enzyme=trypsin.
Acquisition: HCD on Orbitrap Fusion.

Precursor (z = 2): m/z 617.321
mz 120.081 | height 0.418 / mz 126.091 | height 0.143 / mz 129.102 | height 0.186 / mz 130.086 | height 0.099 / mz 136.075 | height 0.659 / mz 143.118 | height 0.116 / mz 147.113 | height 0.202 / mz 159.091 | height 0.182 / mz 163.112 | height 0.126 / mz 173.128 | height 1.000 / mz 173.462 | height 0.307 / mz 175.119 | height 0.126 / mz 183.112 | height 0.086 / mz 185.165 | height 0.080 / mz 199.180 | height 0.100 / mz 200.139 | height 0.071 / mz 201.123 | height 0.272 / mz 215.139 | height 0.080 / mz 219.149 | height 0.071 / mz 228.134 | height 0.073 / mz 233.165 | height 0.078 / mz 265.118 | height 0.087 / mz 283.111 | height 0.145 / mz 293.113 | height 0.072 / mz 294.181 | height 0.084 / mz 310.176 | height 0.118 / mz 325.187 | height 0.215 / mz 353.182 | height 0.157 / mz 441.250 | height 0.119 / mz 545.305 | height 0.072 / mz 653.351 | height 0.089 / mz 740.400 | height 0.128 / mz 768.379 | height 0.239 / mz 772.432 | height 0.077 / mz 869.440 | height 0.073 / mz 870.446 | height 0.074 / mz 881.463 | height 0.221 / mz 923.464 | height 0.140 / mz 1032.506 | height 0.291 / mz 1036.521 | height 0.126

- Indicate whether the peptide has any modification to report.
  Yes. The peptide carries the following: cyclisation to pyroglutamate on the N-terminus.

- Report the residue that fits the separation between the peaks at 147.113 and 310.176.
  The spacing comes out at 163.063. That corresponds to tyrosine (Y), residue mass 163.063.

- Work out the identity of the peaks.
  y1 (147.11) | y2 (310.18) | y5 (653.35) | y6 (768.38) | y7 (881.46) | b4 (353.18) | y1-H2O (129.10) | y1-NH3 (130.09) | a4 (325.19) | imm Y (136.08)

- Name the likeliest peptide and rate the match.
  (pyro)-QAGLLDTELYK
Match confidence: 0.99
Apparently also in the isolation window: SIYEDALFFK (2+), giving b2 (201.12) | y2 (294.18) | y3 (441.25) | y6 (740.40) | y7 (869.44) | y8 (1032.51)